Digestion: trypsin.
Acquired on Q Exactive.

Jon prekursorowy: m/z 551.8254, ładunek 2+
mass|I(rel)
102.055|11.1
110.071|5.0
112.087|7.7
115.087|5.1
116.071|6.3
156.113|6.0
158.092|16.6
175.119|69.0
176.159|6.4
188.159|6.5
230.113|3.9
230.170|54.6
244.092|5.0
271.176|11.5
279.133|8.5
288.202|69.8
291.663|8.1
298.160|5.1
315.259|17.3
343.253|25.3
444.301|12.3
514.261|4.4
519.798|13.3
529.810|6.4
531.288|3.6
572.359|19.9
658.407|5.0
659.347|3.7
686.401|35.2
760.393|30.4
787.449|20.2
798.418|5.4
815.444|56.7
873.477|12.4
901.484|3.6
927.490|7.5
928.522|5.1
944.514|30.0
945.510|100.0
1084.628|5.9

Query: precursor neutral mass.
1101.636 Da, found by subtracting 1.00728 from the m/z and multiplying the difference by 2.

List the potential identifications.
(tmt)-ITQNELR
Confidence in the match: 0.99

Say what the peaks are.
288.20 y2; 175.12 y1; 815.44 b5; 230.17 tag ion; 686.40 b4; 760.39 y6; 343.25 b1; 787.45 a5; 572.36 b3; 315.26 a1; 158.09 y1-NH3; 444.30 b2; 271.18 y2-NH3; 102.06 Imm-E; 112.09 Imm-R-NH3; 798.42 b5-NH3; 928.52 b6; 244.09 internal-NE; 658.41 a4; 514.26 y4-NH3; 230.11 internal-TQ; 659.35 y5; 531.29 y4